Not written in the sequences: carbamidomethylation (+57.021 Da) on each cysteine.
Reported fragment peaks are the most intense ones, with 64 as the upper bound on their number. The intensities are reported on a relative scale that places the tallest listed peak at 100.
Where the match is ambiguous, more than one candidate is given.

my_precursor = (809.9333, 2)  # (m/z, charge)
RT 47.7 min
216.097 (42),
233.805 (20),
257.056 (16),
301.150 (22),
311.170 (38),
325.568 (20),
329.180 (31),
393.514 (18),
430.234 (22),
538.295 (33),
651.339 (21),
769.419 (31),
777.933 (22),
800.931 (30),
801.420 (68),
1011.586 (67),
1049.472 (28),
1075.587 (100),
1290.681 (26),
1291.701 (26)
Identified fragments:
b2	216.097
b3-H2O	311.170
b3	329.180
y9^2+	538.295
parent-CH4SO^2+	777.933
parent-H2O^2+	800.931
parent-NH3^2+	801.420
y9-CH4SO	1011.586
y9	1075.587
y11	1290.681
Best match: QSITNPNTIM[+15.9949]SIKR - strong
Mods: oxidation on M10
Elemental formula: C67H119N21O23S
Mass error: +0.7 ppm
Backbone bonds with an ion: 3 of 13
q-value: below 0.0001
Observed mass: 1617.852 Da

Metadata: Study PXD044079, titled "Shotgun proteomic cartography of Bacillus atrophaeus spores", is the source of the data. The origin of the sample is Bacillus atrophaeus ATCC 9372. The sample: strain: ATCC 9372; material: spores; extract: SDS-PAGE single band, trypsin digest. Protease: trypsin. Note that the instrument was Q Exactive HF.